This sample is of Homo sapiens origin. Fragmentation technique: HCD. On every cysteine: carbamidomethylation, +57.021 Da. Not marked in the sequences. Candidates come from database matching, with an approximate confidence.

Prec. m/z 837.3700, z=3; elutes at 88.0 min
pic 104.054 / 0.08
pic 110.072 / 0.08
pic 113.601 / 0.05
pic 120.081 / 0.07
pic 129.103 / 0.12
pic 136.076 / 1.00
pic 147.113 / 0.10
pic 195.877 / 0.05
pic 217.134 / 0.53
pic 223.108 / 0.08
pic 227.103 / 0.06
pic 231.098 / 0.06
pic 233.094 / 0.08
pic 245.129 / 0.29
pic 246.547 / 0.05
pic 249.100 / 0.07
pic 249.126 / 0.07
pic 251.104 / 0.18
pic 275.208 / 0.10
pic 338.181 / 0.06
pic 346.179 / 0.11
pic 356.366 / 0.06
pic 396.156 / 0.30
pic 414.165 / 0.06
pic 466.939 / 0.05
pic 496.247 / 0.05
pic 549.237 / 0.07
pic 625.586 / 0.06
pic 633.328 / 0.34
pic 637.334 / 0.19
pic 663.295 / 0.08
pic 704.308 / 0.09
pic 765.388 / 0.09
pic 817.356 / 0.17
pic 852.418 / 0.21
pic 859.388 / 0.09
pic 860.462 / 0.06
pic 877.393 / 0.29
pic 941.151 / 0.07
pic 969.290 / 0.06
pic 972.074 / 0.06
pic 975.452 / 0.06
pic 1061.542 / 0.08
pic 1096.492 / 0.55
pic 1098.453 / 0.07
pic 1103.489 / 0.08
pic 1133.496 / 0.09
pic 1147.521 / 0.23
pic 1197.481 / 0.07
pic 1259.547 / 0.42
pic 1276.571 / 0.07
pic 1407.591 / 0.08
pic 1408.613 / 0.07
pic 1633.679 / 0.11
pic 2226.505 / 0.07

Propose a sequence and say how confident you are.
PFTSETVDPEMEGDDNLGGEDKK (confident)

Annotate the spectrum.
{"a2": 217.134, "y12-NH3": 1259.547, "y6": 633.328, "b8": 877.393, "b2": 245.129, "y11": 1147.521, "y15++": 817.356, "y1-H2O": 129.103, "y15": 1633.679, "b3": 346.179, "y1": 147.113, "y2": 275.208, "y21++": 1133.496, "b8-H2O": 859.388, "y13++": 704.308, "b10": 1103.489, "y13": 1407.591, "M immonium": 104.054, "b6": 663.295, "internal-FT": 249.126, "F immonium": 120.081, "y12": 1276.571, "y8": 860.462, "internal-ET": 231.098, "internal-PE": 227.103}

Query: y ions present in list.
y1, y2, y6, y8, y11, y12, y13, y15 and y21.

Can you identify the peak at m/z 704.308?
m/z 704.308 is y13++: the last 13 residues (MEGDDNLGGEDKK), charge 2+.